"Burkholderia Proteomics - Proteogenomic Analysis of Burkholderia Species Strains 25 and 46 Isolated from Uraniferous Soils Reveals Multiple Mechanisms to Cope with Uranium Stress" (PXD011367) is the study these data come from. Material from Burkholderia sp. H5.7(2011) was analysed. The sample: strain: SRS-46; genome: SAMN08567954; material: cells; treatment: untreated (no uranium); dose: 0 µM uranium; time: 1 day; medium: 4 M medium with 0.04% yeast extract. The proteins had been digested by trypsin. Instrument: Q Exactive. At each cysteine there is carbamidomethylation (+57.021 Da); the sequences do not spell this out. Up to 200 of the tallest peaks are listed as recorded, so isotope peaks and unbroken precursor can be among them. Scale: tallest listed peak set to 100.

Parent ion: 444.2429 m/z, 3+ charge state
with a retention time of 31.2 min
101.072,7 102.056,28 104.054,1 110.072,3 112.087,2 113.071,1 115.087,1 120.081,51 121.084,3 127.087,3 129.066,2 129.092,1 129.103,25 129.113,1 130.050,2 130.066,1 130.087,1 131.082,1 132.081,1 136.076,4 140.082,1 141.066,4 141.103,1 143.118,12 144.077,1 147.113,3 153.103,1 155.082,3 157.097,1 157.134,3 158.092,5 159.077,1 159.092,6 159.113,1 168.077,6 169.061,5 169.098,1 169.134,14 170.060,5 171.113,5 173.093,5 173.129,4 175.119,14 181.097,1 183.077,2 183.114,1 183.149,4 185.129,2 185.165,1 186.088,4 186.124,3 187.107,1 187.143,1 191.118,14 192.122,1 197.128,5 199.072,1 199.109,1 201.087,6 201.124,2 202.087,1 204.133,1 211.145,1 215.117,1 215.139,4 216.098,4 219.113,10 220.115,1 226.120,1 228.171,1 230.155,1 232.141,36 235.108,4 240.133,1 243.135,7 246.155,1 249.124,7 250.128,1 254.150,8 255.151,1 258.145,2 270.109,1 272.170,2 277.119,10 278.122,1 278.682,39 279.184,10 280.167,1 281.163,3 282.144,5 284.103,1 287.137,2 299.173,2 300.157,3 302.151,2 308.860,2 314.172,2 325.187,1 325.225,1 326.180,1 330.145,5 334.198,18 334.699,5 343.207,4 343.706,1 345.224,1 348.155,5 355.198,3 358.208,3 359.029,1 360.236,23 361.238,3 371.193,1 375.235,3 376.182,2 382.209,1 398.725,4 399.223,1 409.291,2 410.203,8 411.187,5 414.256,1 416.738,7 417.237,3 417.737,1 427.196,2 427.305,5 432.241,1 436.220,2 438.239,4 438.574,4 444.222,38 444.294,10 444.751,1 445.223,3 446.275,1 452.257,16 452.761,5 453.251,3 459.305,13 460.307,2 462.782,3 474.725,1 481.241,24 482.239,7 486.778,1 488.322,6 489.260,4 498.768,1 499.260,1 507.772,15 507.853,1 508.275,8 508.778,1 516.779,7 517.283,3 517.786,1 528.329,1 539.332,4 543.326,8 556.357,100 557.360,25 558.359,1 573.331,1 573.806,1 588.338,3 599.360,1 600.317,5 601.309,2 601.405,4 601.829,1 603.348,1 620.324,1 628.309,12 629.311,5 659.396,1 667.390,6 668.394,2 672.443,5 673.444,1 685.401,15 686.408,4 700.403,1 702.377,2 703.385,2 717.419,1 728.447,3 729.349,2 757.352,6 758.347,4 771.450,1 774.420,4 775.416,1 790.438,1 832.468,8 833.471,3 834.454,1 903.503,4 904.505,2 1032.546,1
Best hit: QGLEAFEPVKGR (99%)
Formula: C59H95N17O18; Precursor error: +2.1 ppm; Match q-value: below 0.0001; From protein: UDP-N-acetylmuramoyl-tripeptide--D-alanyl-D-alanine ligase (murF, A0AB74D6M3); Protein positions: 310-321
Interpreted peaks:
| m/z | ion |
|---|---|
| 175.119 | y1 +R |
| 232.141 | y2 +G |
| 360.236 | y3 +K |
| 459.305 | y4 +V |
| 230.155 | y4^2+ |
| 556.357 | y5 +P |
| 278.682 | y5^2+ |
| 685.401 | y6 +E |
| 343.207 | y6^2+ |
| 832.468 | y7 +F |
| 416.738 | y7^2+ |
| 903.503 | y8 +A |
| 452.257 | y8^2+ |
| 1032.546 | y9 +E |
| 516.779 | y9^2+ |
| 601.829 | y11^2+ +GL |
| 186.088 | b2 +QG |
| 299.173 | b3 +L |
| 215.117 | y2-17 |
| 539.332 | y5-17 |
| 667.390 | y6-18 |
| 334.198 | y6-18^2+ |
| 507.772 | y9-18^2+ |
| 168.077 | b2-18 |
| 169.061 | b2-17 |
| 281.163 | b3-18 |
| 282.144 | b3-17 |
| 410.203 | b4-18 |
| 411.187 | b4-17 |
| 481.241 | b5-18 |
| 628.309 | b6-18 |
| 757.352 | b7-18 |
| 101.072 | a1 |
| 158.092 | a2 |
| 438.239 | precursor-18^3+ |
| 143.118 | int(GL-28) |
| 169.134 | int(PV-28) |
| 171.113 | int(GL) |
| 173.093 | int(EA-28) |
| 183.077 | int(EA-18) |
| 186.124 | int(KG) |
| 191.118 | int(AF-28) |
| 197.128 | int(PV) |
| 201.087 | int(EA) |
| 215.139 | int(LE-28) |
| 219.113 | int(AF) |
| 228.171 | int(VK) |
| 243.135 | int(LE) |
| 249.124 | int(FE-28) |
| 277.119 | int(FE) |
| 300.157 | int(GLE) |
| 314.172 | int(LEA) |
| 325.225 | int(PVK) |
| 330.145 | int(EAF-18) |
| 348.155 | int(EAF) |
| 371.193 | int(GLEA) |
| 102.056 | immonium E |
| 112.087 | immonium R-17 |
| 120.081 | immonium F |
| 129.113 | immonium R |
| 121.084 | immonium F 13C |
| 192.122 | int(AF-28) 13C |
| 220.115 | int(AF) 13C |
| 250.128 | int(FE-28) 13C |
| 278.122 | int(FE) 13C |
| 279.184 | y5^2+ 13C |
| 334.699 | y6-18^2+ 13C |
| 343.706 | y6^2+ 13C |
| 361.238 | y3 13C |
| 417.237 | y7^2+ 13C |
| 417.737 | y7^2+ 13C2 |
| 438.574 | precursor-18^3+ 13C |
| 452.761 | y8^2+ 13C |
| 460.307 | y4 13C |
| 482.239 | b5-18 13C |
| 508.275 | y9-18^2+ 13C |
| 508.778 | y9-18^2+ 13C2 |
| 517.283 | y9^2+ 13C |
| 517.786 | y9^2+ 13C2 |
| 557.360 | y5 13C |
| 558.359 | y5 13C2 |
| 629.311 | b6-18 13C |
| 668.394 | y6-18 13C |
| 686.408 | y6 13C |
| 833.471 | y7 13C |
| 904.505 | y8 13C |
Likely co-fragmented peptide: TNALLLSR (2+, m/z 444.27): b2 216.098, b3 287.137, y3 375.235, y4 488.322, y5 601.405, y6 672.443